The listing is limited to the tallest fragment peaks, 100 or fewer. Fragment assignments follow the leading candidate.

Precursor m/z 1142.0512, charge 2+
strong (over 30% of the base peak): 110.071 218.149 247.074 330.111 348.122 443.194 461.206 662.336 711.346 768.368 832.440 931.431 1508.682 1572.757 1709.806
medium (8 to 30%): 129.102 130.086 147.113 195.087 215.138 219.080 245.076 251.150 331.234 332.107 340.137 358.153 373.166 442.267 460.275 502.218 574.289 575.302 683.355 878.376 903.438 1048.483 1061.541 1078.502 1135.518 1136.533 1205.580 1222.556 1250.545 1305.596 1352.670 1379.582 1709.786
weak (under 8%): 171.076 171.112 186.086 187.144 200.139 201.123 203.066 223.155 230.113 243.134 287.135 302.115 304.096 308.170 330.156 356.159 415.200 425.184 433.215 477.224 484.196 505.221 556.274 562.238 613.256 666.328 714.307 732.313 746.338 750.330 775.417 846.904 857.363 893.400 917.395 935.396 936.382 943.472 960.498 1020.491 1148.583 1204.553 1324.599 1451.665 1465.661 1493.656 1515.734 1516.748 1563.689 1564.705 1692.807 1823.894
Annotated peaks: 147.11 = y1 | 218.15 = y2 | 331.23 = y3 | 460.28 = y4 | 575.30 = y5 | 662.34 = y6 | 775.42 = y7 | 832.44 = y8 | 960.50 = y9 | 1061.54 = y10 | 1148.58 = y11 | 1352.67 = y13 | 1515.73 = y14 | 1572.76 = y15 | 1709.81 = y16 | 247.07 = b2 | 348.12 = b3 | 461.21 = b4 | 574.29 = b5 | 711.35 = b6 | 768.37 = b7 | 931.43 = b8 | 1078.50 = b9 | 1135.52 = b10 | 1222.56 = b11 | 1451.67 = b13 | 1508.68 = b14 | 129.10 = y1-H2O | 130.09 = y1-NH3 | 200.14 = y2-H2O | 201.12 = y2-NH3 | 442.27 = y4-H2O | 943.47 = y9-NH3 | 846.90 = y16-NH3(2+) | 903.44 = y17-NH3(2+) | 330.11 = b3-H2O | 443.19 = b4-H2O | 556.27 = b5-H2O | 1204.55 = b11-H2O | 1305.60 = b12-H2O | 746.34 = b14-NH3(2+) | 219.08 = a2 | 683.36 = a6 | 171.11 = internal GL | 186.09 = internal QG | 187.14 = internal TL-CO | 195.09 = internal HG | 203.07 = internal SD | 215.14 = internal TL | 223.16 = internal IH-CO | 230.11 = internal TQ | 243.13 = internal EL | 245.08 = internal DE | 251.15 = internal IH | 287.14 = internal TQG | 308.17 = internal IHG | 332.11 = internal SDE | 358.15 = internal HGY | 425.18 = internal GYFG | 505.22 = internal HGYF | 110.07 = imm(H) | 1516.75 = y14+i
Suggested sequence: DMTLIHGYFGSTQGLSDELAK (near certain, 99%)
Elemental formula: C100H155N25O34S
Neutral mass: 2282.088 Da

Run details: Enzyme: trypsin. The measurements were made on Orbitrap Fusion Lumos.